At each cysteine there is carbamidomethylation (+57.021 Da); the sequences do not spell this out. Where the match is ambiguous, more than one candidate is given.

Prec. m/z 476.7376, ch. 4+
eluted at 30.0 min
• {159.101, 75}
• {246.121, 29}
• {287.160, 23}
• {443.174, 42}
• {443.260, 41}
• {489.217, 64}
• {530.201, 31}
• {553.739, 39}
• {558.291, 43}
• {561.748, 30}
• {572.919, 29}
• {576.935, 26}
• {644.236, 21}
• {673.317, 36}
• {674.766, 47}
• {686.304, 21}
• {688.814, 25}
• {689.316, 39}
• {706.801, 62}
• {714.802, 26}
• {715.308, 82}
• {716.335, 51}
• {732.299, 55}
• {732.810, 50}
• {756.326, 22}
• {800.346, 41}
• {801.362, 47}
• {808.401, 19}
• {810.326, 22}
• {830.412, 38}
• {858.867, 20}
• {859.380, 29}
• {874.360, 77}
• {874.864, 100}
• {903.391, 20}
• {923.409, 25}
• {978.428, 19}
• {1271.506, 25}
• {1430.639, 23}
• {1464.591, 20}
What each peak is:
- z2, 246.121
- z7(3+), 287.160
- z11(2+), 558.291
- c19(2+), 830.412
Plausible peptides: {"GSETLGGGGGGAAGTREARDK": 0.60}

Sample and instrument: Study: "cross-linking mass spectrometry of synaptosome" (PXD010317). This sample is of Mus musculus origin. The sample: run type: fraction series; strain: C57BL/6; material: cerebellum; extract: synaptosome fraction; treatment: DSSO cross-linking; fraction: SCX fraction 19. Digest: trypsin. MS2 spectra: ETD, acquired on LTQ Orbitrap Elite.